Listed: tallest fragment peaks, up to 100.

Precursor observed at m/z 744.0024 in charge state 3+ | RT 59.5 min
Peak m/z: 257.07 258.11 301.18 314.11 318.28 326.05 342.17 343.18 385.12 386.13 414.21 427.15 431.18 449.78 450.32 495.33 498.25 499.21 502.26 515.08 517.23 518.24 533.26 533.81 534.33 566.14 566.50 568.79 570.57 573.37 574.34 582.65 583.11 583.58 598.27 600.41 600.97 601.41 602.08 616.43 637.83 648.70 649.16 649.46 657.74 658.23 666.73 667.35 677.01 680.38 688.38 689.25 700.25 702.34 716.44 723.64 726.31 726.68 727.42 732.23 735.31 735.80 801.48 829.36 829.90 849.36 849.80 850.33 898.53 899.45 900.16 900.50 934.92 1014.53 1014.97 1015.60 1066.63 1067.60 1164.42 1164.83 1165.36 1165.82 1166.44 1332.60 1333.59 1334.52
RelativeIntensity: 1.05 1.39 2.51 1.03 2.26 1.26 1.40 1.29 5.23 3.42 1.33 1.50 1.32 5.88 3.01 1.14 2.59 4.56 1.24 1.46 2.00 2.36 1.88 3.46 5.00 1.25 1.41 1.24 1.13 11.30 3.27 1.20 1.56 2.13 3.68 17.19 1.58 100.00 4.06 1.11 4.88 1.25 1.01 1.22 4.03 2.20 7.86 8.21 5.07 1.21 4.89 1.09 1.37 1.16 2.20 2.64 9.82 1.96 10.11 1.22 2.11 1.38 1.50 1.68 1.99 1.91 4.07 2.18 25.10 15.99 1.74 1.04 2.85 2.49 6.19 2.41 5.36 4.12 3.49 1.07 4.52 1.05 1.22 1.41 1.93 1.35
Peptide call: TTC(+57.02)AVSC(+57.02)HSC(+57.02)PAPLDPSLTR
Est. probability: 99%
Chemical formula: C90H148N28O32S3 | Calculated monoisotopic mass: 2228.9977 Da | Precursor mass error: -5.5 ppm | Backbone bonds with an ion: 6 of 19 | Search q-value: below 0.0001 | Protein's organism: Prymnesium parvum | Order not fixed by the main ion series: C3-C7, H8-C10, P11-A12, P13-L14, P16-R20
Peak assignments: y8++ (449.78) | y10++ (533.81) | y5 (573.37) | y5 isotope (574.34) | b12++ (666.73) | y6 (688.38) | y6 isotope (689.25) | y13++ (726.31) | y8 (898.53) | y8 isotope (899.45) | y18++ (1014.53) | y10 (1066.63) | y10 isotope (1067.60) | b10 (1164.42)

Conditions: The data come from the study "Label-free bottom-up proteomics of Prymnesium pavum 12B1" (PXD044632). The specimen is from Prymnesium parvum. Proteins were digested with trypsin. The fragmentation method was CID, and the measurements were made on Orbitrap Fusion. The fragment scans are low resolution (about ±0.5 m/z).